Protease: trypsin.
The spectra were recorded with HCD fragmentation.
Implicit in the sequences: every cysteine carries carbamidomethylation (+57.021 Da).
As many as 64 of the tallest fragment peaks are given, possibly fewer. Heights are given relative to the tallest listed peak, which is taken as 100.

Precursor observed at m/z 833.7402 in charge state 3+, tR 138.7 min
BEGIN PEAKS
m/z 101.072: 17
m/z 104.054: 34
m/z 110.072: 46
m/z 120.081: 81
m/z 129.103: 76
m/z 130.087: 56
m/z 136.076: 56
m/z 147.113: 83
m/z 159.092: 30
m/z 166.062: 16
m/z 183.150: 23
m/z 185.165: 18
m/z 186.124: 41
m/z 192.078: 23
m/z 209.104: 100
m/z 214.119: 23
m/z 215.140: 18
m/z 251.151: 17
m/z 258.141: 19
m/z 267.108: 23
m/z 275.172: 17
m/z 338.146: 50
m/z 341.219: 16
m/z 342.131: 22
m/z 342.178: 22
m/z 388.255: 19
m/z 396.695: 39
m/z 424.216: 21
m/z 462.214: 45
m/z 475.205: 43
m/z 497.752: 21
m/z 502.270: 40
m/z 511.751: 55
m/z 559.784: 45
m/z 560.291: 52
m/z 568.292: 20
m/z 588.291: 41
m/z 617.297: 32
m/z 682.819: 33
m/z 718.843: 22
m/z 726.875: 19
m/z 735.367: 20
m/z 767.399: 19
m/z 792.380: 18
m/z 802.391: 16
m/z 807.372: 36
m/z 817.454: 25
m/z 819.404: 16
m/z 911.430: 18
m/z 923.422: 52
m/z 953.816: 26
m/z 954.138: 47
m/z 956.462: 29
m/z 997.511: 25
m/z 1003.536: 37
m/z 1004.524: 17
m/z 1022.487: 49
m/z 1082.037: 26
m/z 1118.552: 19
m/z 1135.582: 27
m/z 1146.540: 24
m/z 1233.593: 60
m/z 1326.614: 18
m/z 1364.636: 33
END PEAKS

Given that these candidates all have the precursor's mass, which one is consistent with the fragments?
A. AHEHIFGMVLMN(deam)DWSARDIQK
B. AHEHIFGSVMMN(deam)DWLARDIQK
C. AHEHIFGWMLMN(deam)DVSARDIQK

A fits best. Matching the b and y ions to the spectrum gives 26 for A, 11 for B and 12 for C.

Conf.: 99%
Ion assignments:
- 101.072: immonium Q
- 104.054: immonium M
- 110.072: immonium H
- 120.081: immonium F
- 129.103: y1-18
- 130.087: y1-17
- 147.113: y1
- 159.092: immonium W
- 209.104: b2
- 251.151: HI internal
- 267.108: HE internal
- 275.172: y2
- 338.146: b3
- 388.255: y3
- 396.695: b7^2+
- 462.214: b8^2+
- 475.205: b4
- 502.270: y8^2+
- 511.751: b9^2+
- 559.784: y9^2+
- 568.292: b10^2+
- 588.291: b5
- 617.297: y10^2+
- 682.819: y11^2+
- 735.367: b6
- 792.380: b7
- 817.454: y7
- 923.422: b8
- 956.462: y16^2+
- 1003.536: y8
- 1022.487: b9
- 1118.552: y9
- 1135.582: b10
- 1233.593: y10
- 1364.636: y11